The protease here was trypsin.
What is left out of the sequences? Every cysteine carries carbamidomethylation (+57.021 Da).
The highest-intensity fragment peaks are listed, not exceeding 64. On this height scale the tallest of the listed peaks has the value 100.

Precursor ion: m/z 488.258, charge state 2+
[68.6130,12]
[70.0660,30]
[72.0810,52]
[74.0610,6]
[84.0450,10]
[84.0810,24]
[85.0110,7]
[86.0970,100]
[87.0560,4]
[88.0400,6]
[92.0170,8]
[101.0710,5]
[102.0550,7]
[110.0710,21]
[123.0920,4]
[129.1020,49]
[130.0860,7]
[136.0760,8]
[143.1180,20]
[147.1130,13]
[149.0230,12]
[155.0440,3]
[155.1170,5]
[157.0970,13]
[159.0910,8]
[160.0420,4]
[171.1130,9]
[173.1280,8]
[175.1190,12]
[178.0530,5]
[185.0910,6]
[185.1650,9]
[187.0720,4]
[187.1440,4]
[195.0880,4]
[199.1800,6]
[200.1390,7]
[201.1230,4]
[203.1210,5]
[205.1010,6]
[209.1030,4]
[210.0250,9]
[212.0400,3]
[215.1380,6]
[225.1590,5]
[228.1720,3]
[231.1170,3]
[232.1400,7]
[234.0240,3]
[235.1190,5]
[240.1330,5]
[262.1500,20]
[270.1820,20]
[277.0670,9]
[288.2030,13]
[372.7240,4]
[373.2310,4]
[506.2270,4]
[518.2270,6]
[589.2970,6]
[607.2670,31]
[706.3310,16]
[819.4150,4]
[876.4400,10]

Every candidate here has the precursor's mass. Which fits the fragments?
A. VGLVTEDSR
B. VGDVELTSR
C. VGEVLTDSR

Option A, VGLVTEDSR. Matches (b and y ions) = 9 for A, 5 for B and 5 for C.

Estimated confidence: 0.99
Explained peaks:
imm. V	72.08
imm. T	74.06
imm. E-18	84.05
imm. L/I	86.10
imm. D	88.04
imm. E	102.06
a2	129.10
int. GL-28	143.12
b2	157.10
int. GL	171.11
int. VT-28	173.13
y1	175.12
int. VT	201.12
y2	262.15
b3	270.18
y4	506.23
y5	607.27
y6	706.33
y7	819.42
y8	876.44